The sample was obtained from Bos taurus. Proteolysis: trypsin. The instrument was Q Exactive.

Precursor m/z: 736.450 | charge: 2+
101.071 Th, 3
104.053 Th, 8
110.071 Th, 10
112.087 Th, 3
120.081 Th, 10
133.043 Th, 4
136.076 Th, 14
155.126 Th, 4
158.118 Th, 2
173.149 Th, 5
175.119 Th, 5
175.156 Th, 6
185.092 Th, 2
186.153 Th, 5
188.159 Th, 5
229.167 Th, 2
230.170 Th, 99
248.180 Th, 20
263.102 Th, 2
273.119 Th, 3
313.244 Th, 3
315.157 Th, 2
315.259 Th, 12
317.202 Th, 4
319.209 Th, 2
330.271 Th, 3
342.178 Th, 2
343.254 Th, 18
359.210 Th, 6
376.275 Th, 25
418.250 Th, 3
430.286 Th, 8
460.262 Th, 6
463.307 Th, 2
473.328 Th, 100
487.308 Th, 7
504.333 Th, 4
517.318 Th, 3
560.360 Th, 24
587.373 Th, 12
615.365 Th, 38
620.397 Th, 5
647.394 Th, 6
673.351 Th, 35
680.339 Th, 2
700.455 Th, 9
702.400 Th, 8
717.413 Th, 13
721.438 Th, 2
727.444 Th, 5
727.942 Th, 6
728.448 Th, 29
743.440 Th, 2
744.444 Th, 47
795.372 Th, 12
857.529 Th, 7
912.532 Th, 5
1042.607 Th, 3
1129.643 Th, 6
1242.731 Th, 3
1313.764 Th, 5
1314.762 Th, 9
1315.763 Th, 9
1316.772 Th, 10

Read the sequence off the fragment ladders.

The precursor m/z of 736.450 at charge 2+ translates to a neutral mass of 1470.885 Da.

Reading the y ions from the C-terminus, with water plus a proton (19.018) as the start:
y1 376.275: +357.257 = K(+229.16)
y2 463.307: +87.032 = S
y3 560.360: +97.053 = P
y4 647.394: +87.034 = S
y5 744.444: +97.050 = P
y6 857.529: +113.085 = L/I
y8 1042.607: +185.078 = possibly A + N, or G + Q
y9 1129.643: +87.036 = S
From: last y ion; to: whole peptide (MH+); difference: 342.25 = L/I with the terminal +229.16

In the b series, reading runs from the N-terminus and begins at a proton (1.007):
b1 343.254: +342.247 = L/I with the terminal +229.16
b2 430.286: +87.032 = S
b3 487.308: +57.022 = G
b4 615.365: +128.057 = Q
b5 728.448: +113.083 = L/I
b7 912.532: +184.084 = possibly P + S
The whole peptide (MH+ - H2O) lies 541.35 above the last b ion, matching an unread stretch

With a calculated mass of 1470.881 Da, [+229.1629]-LSGQLPSPSK[+229.1629] is the matched peptide. Telling L from I takes more than these masses.

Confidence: 99%
What each peak is: 376.275 is y1 | 463.307 is y2 | 560.360 is y3 | 647.394 is y4 | 744.444 is y5 | 857.529 is y6 | 1042.607 is y8 | 1129.643 is y9 | 343.254 is b1 | 430.286 is b2 | 487.308 is b3 | 615.365 is b4 | 728.448 is b5 | 912.532 is b7 | 315.259 is a1 | 587.373 is a4 | 700.455 is a5 | 727.444 is prec-H2O^2+ | 273.119 is internal SGQ | 101.071 is imm(Q) | 230.170 is intact tag | 727.942 is prec-H2O^2+ M+1